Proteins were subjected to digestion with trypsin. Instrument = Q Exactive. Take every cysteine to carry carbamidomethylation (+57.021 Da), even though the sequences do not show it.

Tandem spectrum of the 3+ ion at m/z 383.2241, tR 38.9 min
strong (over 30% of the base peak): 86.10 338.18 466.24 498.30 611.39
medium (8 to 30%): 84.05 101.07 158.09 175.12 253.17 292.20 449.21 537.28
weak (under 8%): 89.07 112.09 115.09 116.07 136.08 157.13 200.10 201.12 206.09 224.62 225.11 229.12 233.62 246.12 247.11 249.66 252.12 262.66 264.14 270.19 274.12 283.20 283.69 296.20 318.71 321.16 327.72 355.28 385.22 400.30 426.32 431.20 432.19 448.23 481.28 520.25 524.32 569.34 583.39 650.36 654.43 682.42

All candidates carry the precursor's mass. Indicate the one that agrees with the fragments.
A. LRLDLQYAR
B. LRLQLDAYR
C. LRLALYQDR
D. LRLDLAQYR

Answer: D (LRLDLAQYR).

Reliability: 0.99
Assignments:
175.12 → y1
338.18 → y2
466.24 → y3
233.62 → y3²⁺
537.28 → y4
650.36 → y5
270.19 → b2
498.30 → b4
249.66 → b4²⁺
611.39 → b5
682.42 → b6
158.09 → y1-NH3
321.16 → y2-NH3
448.23 → y3-H2O
449.21 → y3-NH3
225.11 → y3-NH3²⁺
520.25 → y4-NH3
253.17 → b2-NH3
481.28 → b4-NH3
355.28 → a3
583.39 → a5
654.43 → a6
200.10 → int(AQ)
201.12 → int(LD-CO)
229.12 → int(LD)
385.22 → int(RLD)
84.05 → immonium Q-NH3
86.10 → immonium L/I
101.07 → immonium Q
112.09 → immonium R-NH3
136.08 → immonium Y